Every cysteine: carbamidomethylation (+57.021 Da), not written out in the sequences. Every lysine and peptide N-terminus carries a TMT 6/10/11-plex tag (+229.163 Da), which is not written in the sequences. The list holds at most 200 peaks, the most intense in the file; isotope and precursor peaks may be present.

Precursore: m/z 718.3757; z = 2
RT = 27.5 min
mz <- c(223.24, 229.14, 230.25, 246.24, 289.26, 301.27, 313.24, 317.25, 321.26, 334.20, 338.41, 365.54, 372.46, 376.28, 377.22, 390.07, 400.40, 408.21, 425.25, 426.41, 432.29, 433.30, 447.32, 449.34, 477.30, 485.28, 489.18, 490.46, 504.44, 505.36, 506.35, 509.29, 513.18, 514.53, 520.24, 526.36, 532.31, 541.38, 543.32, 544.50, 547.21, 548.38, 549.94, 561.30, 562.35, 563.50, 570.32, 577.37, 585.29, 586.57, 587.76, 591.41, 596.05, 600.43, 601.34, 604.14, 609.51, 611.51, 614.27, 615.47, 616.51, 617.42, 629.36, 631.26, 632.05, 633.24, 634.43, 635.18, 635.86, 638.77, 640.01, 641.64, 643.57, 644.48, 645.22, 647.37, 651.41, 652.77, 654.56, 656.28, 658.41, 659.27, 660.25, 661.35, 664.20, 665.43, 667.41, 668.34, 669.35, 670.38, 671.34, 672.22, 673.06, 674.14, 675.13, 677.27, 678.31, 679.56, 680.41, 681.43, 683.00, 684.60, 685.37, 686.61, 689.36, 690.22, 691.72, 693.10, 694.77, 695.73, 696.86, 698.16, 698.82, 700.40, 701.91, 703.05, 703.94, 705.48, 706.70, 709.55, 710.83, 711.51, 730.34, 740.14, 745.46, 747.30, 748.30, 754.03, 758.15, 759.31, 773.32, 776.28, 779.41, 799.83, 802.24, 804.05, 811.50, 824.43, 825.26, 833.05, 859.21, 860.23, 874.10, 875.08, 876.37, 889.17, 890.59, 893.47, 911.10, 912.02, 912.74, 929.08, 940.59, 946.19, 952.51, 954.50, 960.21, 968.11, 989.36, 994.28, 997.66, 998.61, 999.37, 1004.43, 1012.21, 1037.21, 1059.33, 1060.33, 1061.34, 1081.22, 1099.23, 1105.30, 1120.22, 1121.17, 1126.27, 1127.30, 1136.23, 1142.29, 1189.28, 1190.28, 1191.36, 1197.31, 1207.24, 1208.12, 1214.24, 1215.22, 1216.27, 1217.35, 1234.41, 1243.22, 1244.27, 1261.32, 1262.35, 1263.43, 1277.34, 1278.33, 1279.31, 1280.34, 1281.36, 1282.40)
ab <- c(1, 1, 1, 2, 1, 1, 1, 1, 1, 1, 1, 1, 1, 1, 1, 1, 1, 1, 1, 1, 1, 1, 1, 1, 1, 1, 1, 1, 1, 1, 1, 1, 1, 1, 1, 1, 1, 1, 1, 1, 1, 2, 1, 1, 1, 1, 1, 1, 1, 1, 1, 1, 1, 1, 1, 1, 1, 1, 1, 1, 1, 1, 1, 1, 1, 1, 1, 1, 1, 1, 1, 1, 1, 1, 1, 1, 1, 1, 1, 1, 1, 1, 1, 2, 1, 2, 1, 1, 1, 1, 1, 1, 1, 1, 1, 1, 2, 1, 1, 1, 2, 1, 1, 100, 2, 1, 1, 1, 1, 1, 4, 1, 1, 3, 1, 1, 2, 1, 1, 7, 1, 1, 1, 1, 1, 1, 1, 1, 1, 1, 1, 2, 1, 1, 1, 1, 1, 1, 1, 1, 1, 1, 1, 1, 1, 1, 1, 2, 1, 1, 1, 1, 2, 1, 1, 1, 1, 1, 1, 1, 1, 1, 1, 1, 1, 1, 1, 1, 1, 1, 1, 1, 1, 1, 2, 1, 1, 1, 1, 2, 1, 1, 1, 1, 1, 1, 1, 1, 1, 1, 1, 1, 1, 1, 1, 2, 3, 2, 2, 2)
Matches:
1. M[Oxidation]LSGIGAEGEAR (confidence 0.90)
Error: +2.0 ppm
Intensity explained: 3%
Protein: Chromatin assembly factor 1 subunit B (CHAF1B, Q13112)
Taxon: Homo sapiens
Ions assigned: 709.55: precursor-H2O++

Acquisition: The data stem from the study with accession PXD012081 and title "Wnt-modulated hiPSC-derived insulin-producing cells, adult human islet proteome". Organism(s): Homo sapiens. Sample details: run type: fraction series; material: hiPSC-derived pancreatic endocrine cells and adult pancreatic islets (mixed in TMT pool); extract: basic pH reversed-phase peptide fraction. Digestion: trypsin. The instrument was Orbitrap Fusion, and the fragmentation method was CID. Fragment tolerance: 0.5 m/z.